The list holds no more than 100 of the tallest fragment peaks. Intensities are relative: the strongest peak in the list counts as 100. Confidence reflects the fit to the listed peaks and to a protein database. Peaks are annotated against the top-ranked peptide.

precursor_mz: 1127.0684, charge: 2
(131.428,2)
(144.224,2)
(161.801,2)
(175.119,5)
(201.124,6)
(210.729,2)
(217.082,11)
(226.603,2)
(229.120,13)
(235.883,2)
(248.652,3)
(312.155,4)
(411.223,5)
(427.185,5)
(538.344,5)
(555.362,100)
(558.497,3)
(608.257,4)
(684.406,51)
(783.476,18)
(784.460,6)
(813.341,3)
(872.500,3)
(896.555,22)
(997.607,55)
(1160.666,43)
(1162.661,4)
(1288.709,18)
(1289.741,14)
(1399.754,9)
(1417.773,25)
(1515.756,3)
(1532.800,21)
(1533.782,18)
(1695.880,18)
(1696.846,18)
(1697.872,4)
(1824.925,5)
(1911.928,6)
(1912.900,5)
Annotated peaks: y(1) +R (175.119); y(5) (555.362); y(6) +E (684.406); y(7) +V (783.476); y(8) +L (896.555); y(9) +T (997.607); y(10) +Y (1160.666); y(11) +Q (1288.709); y(12) +E (1417.773); y(13) +D (1532.800); y(14) +Y (1695.880); y(15) +E (1824.925); y(16) +S (1911.928); b(2) +LD (229.120); y(5)-NH3 (538.344); y(12)-H2O (1399.754); y(13)-NH3 (1515.756); b(4)-H2O (411.223); a(2) (201.124); int SE (217.082)
Rank 1: LDISEYDEQYTLVEPGLIR (prob. 99%)
Molecular formula: C101H157N23O35
Bonds covered: 14 of 18
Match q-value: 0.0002
Species: Trichoplusia ni

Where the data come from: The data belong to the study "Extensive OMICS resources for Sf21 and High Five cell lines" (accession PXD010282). The study covers Spodoptera frugiperda and Trichoplusia ni. Sample details: strain: High Five; material: cells; extract: tryptic peptides, high pH reversed-phase prefractionated; method: MaxQuant Andromeda peak list, HCD FTMS. Proteins were digested with trypsin. Charge deconvolution was applied to those fragments whose charge was readable.